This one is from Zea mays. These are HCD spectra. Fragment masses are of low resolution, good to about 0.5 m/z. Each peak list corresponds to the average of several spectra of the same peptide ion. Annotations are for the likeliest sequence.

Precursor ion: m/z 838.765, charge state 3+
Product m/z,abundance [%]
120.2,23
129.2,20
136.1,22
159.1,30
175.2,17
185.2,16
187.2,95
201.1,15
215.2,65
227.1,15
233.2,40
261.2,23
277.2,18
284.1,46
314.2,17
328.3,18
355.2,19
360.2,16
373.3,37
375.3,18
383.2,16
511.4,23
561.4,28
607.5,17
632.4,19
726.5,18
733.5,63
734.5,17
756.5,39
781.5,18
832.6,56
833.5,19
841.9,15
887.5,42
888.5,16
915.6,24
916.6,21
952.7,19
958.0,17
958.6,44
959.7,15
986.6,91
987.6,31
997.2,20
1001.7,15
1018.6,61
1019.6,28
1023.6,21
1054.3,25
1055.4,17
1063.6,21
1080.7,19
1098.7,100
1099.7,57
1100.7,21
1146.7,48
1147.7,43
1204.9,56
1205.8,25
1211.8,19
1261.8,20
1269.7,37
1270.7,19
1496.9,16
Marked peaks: {"y1 +R": 175.2, "y3 +SI": 375.3, "y4 +W": 561.4, "y5 +A": 632.4, "y6 +T": 733.5, "y7 +V": 832.6, "y8 +W": 1018.6, "y9 +Q": 1146.7, "b6": 756.5, "b7 +M": 887.5, "b8 +V": 986.6, "b11 +PAD": 1269.7, "b13 +VQ": 1496.9, "b14++ +W": 841.9, "y8-NH3": 1001.7, "b4-NH3": 511.4, "a8": 958.6, "imm W": 159.1, "y6 isotope": 734.5, "y7 isotope": 833.5, "b7 isotope": 888.5, "b8 isotope": 987.6, "y8 isotope": 1019.6, "y9 isotope": 1147.7, "b11 isotope": 1270.7}
Possible identities:
* LREELDMVPADVQWVTAWSIR: 0.99
Modifications: none | Elemental formula: C113H176N30O33S | Theoretical neutral mass: 2513.2737 Da | Share of listed intensity explained: 43%